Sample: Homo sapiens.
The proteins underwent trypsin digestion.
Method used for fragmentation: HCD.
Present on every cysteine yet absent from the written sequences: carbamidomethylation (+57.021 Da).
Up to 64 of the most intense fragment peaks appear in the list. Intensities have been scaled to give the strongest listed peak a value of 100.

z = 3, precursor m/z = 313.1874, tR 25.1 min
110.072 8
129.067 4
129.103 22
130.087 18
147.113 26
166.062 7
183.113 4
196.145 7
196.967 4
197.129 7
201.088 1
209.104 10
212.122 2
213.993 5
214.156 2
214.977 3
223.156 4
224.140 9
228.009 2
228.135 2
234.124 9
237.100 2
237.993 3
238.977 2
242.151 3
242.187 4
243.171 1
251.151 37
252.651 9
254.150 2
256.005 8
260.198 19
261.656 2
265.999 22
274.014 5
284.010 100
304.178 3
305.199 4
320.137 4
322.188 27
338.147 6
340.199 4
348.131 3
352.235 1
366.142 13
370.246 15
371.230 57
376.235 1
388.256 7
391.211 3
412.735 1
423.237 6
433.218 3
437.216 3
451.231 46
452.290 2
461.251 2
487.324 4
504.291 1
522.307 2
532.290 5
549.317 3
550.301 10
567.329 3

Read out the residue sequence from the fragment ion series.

Since the precursor at m/z 313.1874 has charge 3+, its neutral mass is 936.540 Da.

y fragments, read from the C-terminus, starting with one water and one proton (19.018):
y1 147.113: +128.095 = K
y2 260.198: +113.085 = L/I
y3 388.256: +128.058 = Q
y4 487.324: +99.068 = V
Subtract the last y ion from the whole peptide (MH+): 450.22 = a gap that this step does not resolve

From the N-terminus, the b series, with one proton (1.007) as its origin:
b2 251.151: +250.144 = maybe H + L/I; order not shown
b3 322.188: +71.037 = A
b4 451.231: +129.043 = E
b5 550.301: +99.070 = V
MH+ minus water minus the last b ion: 369.24 = a gap that this step does not resolve

These singly charged ions give only part of the sequence: [250.144]AEVQLK. Any L could be I.

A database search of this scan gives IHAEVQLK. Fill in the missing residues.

250.144 Da is IH, whose residues add up to 250.143.
The whole peptide comes to 936.539 Da, against 936.540 measured.

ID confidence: very strong
Fragment annotation: 147.113 y1, 260.198 y2, 388.256 y3, 487.324 y4, 412.735 y7^2+, 251.151 b2, 322.188 b3, 451.231 b4, 550.301 b5, 129.103 y1-H2O, 130.087 y1-NH3, 242.187 y2-H2O, 243.171 y2-NH3, 370.246 y3-H2O, 371.230 y3-NH3, 304.178 b3-H2O, 433.218 b4-H2O, 532.290 b5-H2O, 223.156 a2, 423.237 a4, 522.307 a5, 201.088 AE internal, 209.104 HA internal, 214.156 QL-CO internal, 228.135 VQ internal, 242.151 QL internal, 320.137 HAE-H2O internal, 338.147 HAE internal, 437.216 HAEV internal, 110.072 imm. H